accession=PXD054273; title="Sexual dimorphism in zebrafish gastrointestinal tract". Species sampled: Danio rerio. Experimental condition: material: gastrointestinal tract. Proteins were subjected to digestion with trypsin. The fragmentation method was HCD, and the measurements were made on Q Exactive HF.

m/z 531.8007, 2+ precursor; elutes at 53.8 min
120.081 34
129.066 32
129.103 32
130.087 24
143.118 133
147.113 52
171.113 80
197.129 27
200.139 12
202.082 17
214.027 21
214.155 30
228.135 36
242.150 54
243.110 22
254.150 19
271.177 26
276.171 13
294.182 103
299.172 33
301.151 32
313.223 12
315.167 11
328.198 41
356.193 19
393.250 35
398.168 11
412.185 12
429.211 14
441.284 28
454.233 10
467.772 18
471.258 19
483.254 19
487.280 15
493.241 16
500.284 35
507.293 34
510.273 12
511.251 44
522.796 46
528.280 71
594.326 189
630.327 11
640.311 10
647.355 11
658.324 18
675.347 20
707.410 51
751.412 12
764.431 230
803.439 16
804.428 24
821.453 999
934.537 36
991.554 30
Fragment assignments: 120.081 imm F; 129.066 b2; 129.103 y1-H2O; 130.087 y1-NH3; 143.118 int. GI-CO; 147.113 y1; 171.113 int. GI; 202.082 int. SN; 214.155 a3; 228.135 int. GIG; 242.150 b3; 271.177 a4; 276.171 y2-H2O; 294.182 y2; 299.172 b4; 301.151 int. SNV; 315.167 int. ISN; 328.198 a5; 356.193 b5; 393.250 y3; 467.772 y9²⁺; 487.280 y10-H2O²⁺; 507.293 y4; 522.796 p-H2O²⁺; 594.326 y5; 707.410 y6; 751.412 b9-H2O; 764.431 y7; 803.439 y8-H2O; 804.428 y8-NH3; 821.453 y8; 934.537 y9; 991.554 y10
ID: AGIGGISNVFK (almost certain)
Modifications: none
Elemental formula: C48H79N13O14
Precursor mass error: -0.1 ppm
Bonds covered: 10 of 10
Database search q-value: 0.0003
Precursor neutral mass: 1061.587 Da
Peptide ends: one end was not made by the enzyme